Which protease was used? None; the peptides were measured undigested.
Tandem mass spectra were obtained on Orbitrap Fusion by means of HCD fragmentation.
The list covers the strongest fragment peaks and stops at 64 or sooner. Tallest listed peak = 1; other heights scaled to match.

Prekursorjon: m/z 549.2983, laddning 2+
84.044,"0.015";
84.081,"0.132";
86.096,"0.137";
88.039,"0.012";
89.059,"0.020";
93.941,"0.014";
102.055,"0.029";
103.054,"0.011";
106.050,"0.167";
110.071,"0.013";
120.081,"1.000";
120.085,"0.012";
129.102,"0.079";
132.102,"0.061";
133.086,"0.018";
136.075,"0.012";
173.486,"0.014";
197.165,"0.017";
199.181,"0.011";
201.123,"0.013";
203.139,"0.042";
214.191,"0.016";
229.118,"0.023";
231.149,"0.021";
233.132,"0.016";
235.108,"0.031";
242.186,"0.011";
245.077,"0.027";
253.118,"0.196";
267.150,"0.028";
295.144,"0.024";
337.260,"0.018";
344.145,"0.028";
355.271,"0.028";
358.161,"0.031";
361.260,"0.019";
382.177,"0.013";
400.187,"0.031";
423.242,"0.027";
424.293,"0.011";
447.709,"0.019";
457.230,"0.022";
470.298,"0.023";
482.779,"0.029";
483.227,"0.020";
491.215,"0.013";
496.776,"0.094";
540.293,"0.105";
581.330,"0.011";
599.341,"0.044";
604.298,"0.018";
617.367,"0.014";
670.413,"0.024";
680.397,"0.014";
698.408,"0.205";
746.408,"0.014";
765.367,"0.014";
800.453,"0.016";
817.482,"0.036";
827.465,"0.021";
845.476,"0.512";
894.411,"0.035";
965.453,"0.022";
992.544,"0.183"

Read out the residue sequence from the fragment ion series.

With m/z 549.2983 and charge 2+, the precursor has a neutral mass of 1096.582 Da.

The y ladder begins at 19.018 (water plus a proton) and is read from the C-terminus:
y1 106.050: +87.032 = S
y2 253.118: +147.068 = F
y3 400.187: +147.069 = F
From: last y ion; to: whole peptide (MH+); difference: 697.40 = a gap of unknown composition

b series, N-terminal residue first, counted from a proton (1.007):
b2 242.186: +241.179 = possibly K + L/I (order not shown)
b3 355.271: +113.085 = L/I
b4 470.298: +115.027 = D
b5 599.341: +129.043 = E
b6 698.408: +99.067 = V
b7 845.476: +147.068 = F
b8 992.544: +147.068 = F
From: last b ion; to: whole peptide (MH+ - H2O); difference: 87.03 = S

The steps fix [241.179 Da]LDEVFFS, where a mass stands for residues that they leave open. L stands for leucine or isoleucine, which have the same mass.

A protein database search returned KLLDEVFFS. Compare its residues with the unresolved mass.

241.179 Da is KL, whose residues add up to 241.179.
Peptide mass: 1096.580 Da (calculated).

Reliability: 0.99
Assigned peaks: 84.044 -> immonium E-H2O, 84.081 -> immonium K-NH3, 86.096 -> immonium L/I, 88.039 -> y1-H2O, 102.055 -> immonium E, 106.050 -> y1, 120.081 -> immonium F, 201.123 -> int LD-CO, 214.191 -> a2, 229.118 -> int LD, 235.108 -> y2-H2O, 242.186 -> b2, 245.077 -> int DE, 253.118 -> y2, 267.150 -> int FF-CO, 295.144 -> int FF, 337.260 -> b3-H2O, 344.145 -> int DEV, 355.271 -> b3, 358.161 -> int LDE, 382.177 -> y3-H2O, 400.187 -> y3, 423.242 -> b7++, 457.230 -> int LDEV, 470.298 -> b4, 491.215 -> int DEVF, 496.776 -> b8++, 540.293 -> prec-H2O++, 581.330 -> b5-H2O, 599.341 -> b5, 670.413 -> a6, 680.397 -> b6-H2O, 698.408 -> b6, 817.482 -> a7, 827.465 -> b7-H2O, 845.476 -> b7, 992.544 -> b8